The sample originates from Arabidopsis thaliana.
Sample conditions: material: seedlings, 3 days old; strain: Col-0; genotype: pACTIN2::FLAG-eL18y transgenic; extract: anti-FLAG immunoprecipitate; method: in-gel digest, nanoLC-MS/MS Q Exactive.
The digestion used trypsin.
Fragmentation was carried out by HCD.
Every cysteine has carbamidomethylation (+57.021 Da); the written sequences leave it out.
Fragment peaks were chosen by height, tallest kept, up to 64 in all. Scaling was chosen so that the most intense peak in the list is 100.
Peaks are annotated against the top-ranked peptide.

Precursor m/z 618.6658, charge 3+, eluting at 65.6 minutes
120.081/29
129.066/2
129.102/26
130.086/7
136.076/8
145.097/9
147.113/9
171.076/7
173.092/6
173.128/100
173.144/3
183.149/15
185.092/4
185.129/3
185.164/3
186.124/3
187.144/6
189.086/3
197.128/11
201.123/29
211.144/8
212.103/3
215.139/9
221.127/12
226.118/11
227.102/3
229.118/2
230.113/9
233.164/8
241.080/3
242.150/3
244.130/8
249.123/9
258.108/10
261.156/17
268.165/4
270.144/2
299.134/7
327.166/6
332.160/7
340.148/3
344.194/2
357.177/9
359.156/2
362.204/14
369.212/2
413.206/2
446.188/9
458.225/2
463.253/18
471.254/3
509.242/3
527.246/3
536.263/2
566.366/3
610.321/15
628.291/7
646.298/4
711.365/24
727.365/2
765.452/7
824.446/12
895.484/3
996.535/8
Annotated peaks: 147.113 (y1); 261.156 (y2); 362.204 (y3); 463.253 (y4); 610.321 (y5); 711.365 (y6); 824.446 (y7); 895.484 (y8); 996.535 (y9); 201.123 (b2); 646.298 (b6); 129.102 (y1-H2O); 130.086 (y1-NH3); 244.130 (y2-NH3); 344.194 (y3-H2O); 173.092 (y3-NH3++); 270.144 (b3-H2O); 628.291 (b6-H2O); 727.365 (b7-H2O); 173.128 (a2); 171.076 (ST-H2O internal); 185.129 (AL internal); 187.144 (IT-CO internal); 189.086 (ST internal); 197.128 (IT-H2O internal); 212.103 (TQ-H2O internal); 215.139 (IT internal); 221.127 (TF-CO internal); 229.118 (EV internal); 230.113 (TQ internal); 249.123 (TF internal); 258.108 (QE internal); 357.177 (QEV internal); 359.156 (TQE internal); 446.188 (STQE internal); 458.225 (TQEV internal); 120.081 (imm. F)
Likeliest peptide: SLSTQEVITALTFTTNK
P(correct): 99%
Other contenders: none
Mods: none; Formula: C81H136N20O29; Bond coverage: 11 of 16; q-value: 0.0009; Observed mass: 1852.976 Da; Order not fixed by the main ion series: S1-L2, S3-E6, V7-I8